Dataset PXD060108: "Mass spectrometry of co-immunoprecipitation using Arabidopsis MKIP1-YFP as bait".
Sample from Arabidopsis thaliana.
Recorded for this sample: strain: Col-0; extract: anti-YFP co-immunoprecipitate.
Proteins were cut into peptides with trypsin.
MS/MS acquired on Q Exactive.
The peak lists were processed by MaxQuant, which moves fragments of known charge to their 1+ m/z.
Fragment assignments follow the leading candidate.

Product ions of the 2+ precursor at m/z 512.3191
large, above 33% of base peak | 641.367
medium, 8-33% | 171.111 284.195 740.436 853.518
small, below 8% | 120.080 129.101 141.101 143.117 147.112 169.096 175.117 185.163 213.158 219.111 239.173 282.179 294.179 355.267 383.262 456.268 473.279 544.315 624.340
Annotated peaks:
* 641.367 = y_6
* 284.195 = b_3
* 171.111 = b_2
* 853.518 = y_8
* 740.436 = y_7
* 143.117 = a_2
* 185.163 = VL-CO internal
* 544.315 = y_5
* 355.267 = a_4
* 624.340 = y_6-NH3
* 473.279 = y_4
* 169.096 = PA internal
* 213.158 = VL internal
* 282.179 = PAL internal
* 383.262 = b_4
* 141.101 = PA-CO internal
* 175.117 = y_1
Shortlist:
  AVLVPALQGR (0.99)
PTMs: none | Elemental formula: C46H82N14O12 | Mass error: -0.0 ppm | Share of listed intensity explained: 94% | Cleavages seen: 6 of 9 | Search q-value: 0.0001 | Residues whose order the peaks leave open: A1-V2, L7-G9